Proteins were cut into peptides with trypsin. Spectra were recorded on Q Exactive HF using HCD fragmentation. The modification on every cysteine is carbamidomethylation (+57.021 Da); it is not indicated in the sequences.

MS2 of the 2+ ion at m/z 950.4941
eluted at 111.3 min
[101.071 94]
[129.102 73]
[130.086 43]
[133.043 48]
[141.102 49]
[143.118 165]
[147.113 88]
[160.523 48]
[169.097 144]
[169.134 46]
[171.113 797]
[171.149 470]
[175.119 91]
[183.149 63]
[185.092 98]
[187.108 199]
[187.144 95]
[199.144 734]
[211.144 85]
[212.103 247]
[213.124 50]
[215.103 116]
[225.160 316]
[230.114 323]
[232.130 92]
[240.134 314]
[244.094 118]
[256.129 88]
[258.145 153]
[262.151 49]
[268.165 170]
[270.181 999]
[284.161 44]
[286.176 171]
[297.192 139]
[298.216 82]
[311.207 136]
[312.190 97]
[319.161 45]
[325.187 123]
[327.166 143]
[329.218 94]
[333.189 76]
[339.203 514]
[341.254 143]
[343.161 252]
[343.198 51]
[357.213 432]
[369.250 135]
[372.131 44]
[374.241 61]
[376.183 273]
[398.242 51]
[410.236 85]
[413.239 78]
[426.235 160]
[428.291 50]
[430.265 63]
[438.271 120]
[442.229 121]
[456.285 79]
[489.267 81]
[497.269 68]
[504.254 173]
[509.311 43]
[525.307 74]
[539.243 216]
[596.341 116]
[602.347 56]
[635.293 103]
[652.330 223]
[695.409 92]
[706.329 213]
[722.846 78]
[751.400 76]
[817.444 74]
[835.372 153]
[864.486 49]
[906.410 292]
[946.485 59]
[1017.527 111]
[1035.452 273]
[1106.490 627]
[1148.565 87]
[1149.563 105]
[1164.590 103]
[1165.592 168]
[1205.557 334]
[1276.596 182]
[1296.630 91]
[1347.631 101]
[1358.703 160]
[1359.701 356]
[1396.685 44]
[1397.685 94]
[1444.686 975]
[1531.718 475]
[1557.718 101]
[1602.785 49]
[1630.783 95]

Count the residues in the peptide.
20 residues long.

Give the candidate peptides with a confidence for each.
VAVVSPAAVAEAEAMGNASR (strong)

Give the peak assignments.
b3 at 270.181 | y15 at 1444.686 | b2 at 171.113 | y11 at 1106.490 | int(PAAV) at 339.203 | y16 at 1531.718 | int(AVVS) at 357.213 | y12 at 1205.557 | int(PAA) at 240.134 | y9 at 906.410 | y10 at 1035.452 | y7 at 706.329 | y13 at 1276.596 | y5 at 504.254 | int(VVS) at 286.176 | int(VVS-H2O) at 268.165 | a2 at 143.118 | y8 at 835.372 | a4 at 341.254 | int(SPAA) at 327.166 | b4 at 369.250 | b5-H2O at 438.271 | y6 at 635.293 | y14 at 1347.631 | y17 at 1630.783 | b8 at 695.409 | y1 at 175.119 | int(SPA) at 256.129 | int(PAAVA) at 410.236 | b5 at 456.285 | y15^2 at 722.846 | y3 at 333.189 | y2 at 262.151 | int(VSP) at 284.161

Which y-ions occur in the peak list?
y1, y2, y3, y5, y6, y7, y8, y9, y10, y11, y12, y13, y14, y15, y16 and y17.

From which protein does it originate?
PAS domain-containing protein (CHLRE_08g362100v5, A0A2K3DGM5), residues 1322 to 1341.